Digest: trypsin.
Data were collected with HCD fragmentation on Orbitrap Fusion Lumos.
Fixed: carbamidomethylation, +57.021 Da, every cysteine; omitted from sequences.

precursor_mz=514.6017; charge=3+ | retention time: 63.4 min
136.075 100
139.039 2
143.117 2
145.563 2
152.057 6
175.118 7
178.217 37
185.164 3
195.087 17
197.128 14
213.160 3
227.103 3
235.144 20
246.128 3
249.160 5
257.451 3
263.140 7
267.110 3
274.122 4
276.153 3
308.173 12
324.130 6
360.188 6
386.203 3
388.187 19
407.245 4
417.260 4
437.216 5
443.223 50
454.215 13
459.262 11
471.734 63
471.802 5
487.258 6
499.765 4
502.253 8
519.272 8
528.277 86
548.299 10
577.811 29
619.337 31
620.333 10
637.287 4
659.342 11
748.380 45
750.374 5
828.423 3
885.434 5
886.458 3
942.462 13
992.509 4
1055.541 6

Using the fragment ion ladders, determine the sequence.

The 3+ precursor ion, m/z 514.6017, has neutral mass 1540.783 Da.

y ions in order from the C-terminus, measured from water plus a proton (19.018):
y1 175.118: +156.100 = R
y 417.260: +242.142 = a gap that fits E + L/I, or K + N (order open)
y 548.299: +131.039 = M
y 619.337: +71.038 = A
y 748.380: +129.043 = E
y 885.434: +137.054 = H
y 942.462: +57.028 = G
y 1055.541: +113.079 = L/I
From: last y ion; to: whole peptide (MH+); difference: 486.25 = unidentified residues

b ions in order from the N-terminus, measured from a proton (1.007):
b 388.187: +387.180 = unidentified residues
b 487.258: +99.071 = V

That gives (387.180 Da)VLGHEAM(242.142 Da)R; these steps do not settle the rest. Any L could be I.

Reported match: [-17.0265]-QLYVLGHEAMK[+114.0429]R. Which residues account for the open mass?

387.180 Da is [-17.0265]-QLY, whose residues add up to 387.179.
242.142 Da is K[+114.0429], whose residues add up to 242.138.
Calculated mass 1540.782 Da; observed 1540.783 Da.

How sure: secure, 99%
Fragment annotation:
175.12 y1
417.26 y2
548.30 y3
619.34 y4
748.38 y5
885.43 y6
443.22 y6²⁺
942.46 y7
471.73 y7²⁺
1055.54 y8
528.28 y8²⁺
577.81 y9²⁺
659.34 y10²⁺
388.19 b3
487.26 b4
519.27 y8-H2O²⁺
197.13 a2
459.26 a4
185.16 int. VL-CO
195.09 int. GH
213.16 int. VL
235.14 int. YV-CO
263.14 int. YV
267.11 int. HE
308.17 int. LGH
324.13 int. GHE
437.22 int. LGHE
136.08 immonium Y